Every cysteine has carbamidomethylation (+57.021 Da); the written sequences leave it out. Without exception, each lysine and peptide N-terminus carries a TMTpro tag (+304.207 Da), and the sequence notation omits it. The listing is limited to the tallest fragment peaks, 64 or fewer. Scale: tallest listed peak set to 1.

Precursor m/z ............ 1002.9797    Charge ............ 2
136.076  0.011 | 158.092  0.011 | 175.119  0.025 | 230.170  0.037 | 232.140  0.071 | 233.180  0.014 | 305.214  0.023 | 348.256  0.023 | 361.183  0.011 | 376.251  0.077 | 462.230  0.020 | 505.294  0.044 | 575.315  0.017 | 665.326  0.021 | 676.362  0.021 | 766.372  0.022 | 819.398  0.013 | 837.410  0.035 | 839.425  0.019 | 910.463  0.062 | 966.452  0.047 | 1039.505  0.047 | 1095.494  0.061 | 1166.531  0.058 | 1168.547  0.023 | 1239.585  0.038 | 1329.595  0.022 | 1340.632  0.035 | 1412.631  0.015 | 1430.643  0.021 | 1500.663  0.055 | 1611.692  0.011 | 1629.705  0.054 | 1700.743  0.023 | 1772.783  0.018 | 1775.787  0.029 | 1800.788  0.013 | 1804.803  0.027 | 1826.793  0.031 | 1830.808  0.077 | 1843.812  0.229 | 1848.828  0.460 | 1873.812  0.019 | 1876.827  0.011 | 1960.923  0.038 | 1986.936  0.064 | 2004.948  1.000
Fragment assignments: 2004.948 parent+ | 376.251 b1+ | 232.140 y2+ | 910.463 y8+ | 1095.494 b7+ | 1166.531 b8+ | 1500.663 y13+ | 1629.705 y14+ | 1039.505 y9+ | 966.452 b6+ | 505.294 b2+ | 1239.585 y11+ | 1340.632 y12+ | 837.410 b5+ | 175.119 y1+ | 1168.547 y10+ | 305.214 cleaved tag | 348.256 a1+ | 766.372 b4+ | 1329.595 b9+ | 665.326 b3+ | 676.362 y6+ | 1430.643 b10+ | 462.230 y4+ | 839.425 y7+ | 575.315 y5+ | 1412.631 b10-H2O+ | 819.398 b5-H2O+ | 1611.692 y14-H2O+ | 158.092 y1-NH3+ | 361.183 y3+ | 136.076 Y immonium
First choice: AECTAEEAYTLTEGR
Posterior probability: 0.99
Mods: only the fixed ones
Molecular formula: C77[13C]7H134N20[15N]2O32S
Monoisotopic mass: 2003.9431 Da
Mass error: +0.9 ppm
Matched intensity: 65%
Bonds covered: 14 of 14
From protein: Malic enzyme (ME2, A0A9F5MRL0)
Location: 426-440
Observed mass: 2003.945 Da
Residues whose order the peaks leave open: none

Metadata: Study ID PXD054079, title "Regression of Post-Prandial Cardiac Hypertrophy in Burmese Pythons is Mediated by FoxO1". Species of origin: Python bivittatus. Sample conditions: material: heart ventricle tissue; mixed: pooled feeding timepoints (TMT multiplex). Digest: trypsin. The instrument was Q Exactive HF-X. The software merged each recognised isotope cluster into one peak at charge 1.